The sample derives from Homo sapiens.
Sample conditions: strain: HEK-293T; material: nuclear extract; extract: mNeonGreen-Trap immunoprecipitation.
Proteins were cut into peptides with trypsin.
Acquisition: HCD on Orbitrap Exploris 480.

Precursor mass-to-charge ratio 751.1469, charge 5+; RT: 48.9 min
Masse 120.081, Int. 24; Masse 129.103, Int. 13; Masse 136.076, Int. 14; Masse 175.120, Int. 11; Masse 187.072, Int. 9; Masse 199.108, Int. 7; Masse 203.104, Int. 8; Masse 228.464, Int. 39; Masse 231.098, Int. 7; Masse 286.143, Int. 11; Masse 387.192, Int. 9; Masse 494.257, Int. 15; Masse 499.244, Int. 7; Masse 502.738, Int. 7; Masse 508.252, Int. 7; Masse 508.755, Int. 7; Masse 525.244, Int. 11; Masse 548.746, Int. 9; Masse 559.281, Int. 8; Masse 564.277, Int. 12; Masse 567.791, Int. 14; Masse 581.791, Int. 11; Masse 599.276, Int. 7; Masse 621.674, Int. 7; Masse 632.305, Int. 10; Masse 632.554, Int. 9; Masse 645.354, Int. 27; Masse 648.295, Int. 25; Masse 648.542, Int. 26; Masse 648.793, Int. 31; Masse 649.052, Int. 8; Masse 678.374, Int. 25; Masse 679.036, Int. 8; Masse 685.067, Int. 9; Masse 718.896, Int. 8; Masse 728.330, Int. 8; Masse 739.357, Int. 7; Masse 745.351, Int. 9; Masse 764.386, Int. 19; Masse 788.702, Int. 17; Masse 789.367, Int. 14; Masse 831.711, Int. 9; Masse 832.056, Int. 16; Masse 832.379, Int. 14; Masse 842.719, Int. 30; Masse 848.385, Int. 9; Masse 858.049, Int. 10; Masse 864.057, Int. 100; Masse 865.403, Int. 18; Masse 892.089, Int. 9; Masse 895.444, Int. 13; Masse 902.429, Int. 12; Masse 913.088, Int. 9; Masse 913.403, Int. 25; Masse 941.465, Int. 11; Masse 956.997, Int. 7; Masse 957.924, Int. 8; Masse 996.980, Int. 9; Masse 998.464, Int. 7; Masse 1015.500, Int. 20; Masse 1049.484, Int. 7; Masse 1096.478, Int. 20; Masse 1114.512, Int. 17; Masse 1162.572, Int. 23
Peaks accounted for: 175.12 = y1 +R; 564.28 = y6; 764.39 = y8 +SI; 895.44 = y9 +M; 788.70 = y21^3; 831.71 = y22^3 +E; 864.06 = y23^3 +P; 913.09 = y24^3 +F; 387.19 = b6^2; 902.43 = b7 +E; 1015.50 = b8 +L; 508.25 = b8^2; 1162.57 = b9 +F; 581.79 = b9^2; 998.46 = b8-NH3; 499.24 = b8-H2O^2; 120.08 = Imm-F; 508.76 = b8^2 13C
Peptide call: KEKEEEELFPESERPEM[Oxidation]LSEQEHMSISGSSAR
Assignment confidence: fairly high
Lower-ranked matches: KEKEEEELFPESERPEMLSEQEHM[Oxidation]SISGSSAR, very low
The doubt is over which residue is modified.
Modifications: oxidation on M17
Monoisotopic mass: 3750.6989 Da
Mass error: -0.2 ppm
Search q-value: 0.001
Protein match: Poly(U)-binding-splicing factor PUF60 (PUF60, Q9UHX1)
Residues: 417-448
Taxon: Homo sapiens
Order taken from the database: K1-E6, S12-H23, S25-I26, S27-A31